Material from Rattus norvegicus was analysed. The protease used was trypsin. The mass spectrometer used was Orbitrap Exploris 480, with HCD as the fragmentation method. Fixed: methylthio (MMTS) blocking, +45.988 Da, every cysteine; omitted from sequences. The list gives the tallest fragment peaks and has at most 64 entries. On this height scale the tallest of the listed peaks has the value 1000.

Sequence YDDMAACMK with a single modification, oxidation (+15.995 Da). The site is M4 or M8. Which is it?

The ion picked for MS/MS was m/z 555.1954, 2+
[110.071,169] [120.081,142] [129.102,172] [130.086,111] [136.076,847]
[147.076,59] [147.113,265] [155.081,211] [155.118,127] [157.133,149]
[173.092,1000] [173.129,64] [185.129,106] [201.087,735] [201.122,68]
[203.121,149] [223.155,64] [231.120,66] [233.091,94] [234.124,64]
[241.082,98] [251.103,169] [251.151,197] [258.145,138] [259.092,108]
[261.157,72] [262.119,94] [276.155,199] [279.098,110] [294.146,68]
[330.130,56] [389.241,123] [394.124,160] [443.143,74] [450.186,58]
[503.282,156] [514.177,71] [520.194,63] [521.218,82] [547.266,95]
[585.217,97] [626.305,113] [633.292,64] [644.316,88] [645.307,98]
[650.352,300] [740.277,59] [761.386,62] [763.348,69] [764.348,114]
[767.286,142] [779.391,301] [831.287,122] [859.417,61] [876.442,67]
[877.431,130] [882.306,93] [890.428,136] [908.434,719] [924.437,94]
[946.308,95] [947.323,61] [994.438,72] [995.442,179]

Checked against y3 at 443.143, y4 at 514.177 and y5 at 585.217: M8 fits, no fit for M4. The site is M8, that is, YDDMAACM[Oxidation]K.

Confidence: confident, 99%
Peak identities: 147.113 (y1), 294.146 (y2), 443.143 (y3), 514.177 (y4), 585.217 (y5), 831.287 (y7), 946.308 (y8), 279.098 (b2), 394.124 (b3), 129.102 (y1-H2O), 130.086 (y1-NH3), 521.218 (y5-CH4SO), 767.286 (y7-CH4SO), 882.306 (y8-CH4SO), 251.103 (a2), 136.076 (Y immonium)
Further peaks fit a co-eluting peptide: AEEEFNIEK, charge 2, m/z 554.76; its peaks: 201.087 (b2), 276.155 (y2), 330.130 (b3), 389.241 (y3), 503.282 (y4), 650.352 (y5), 779.391 (y6), 908.434 (y7)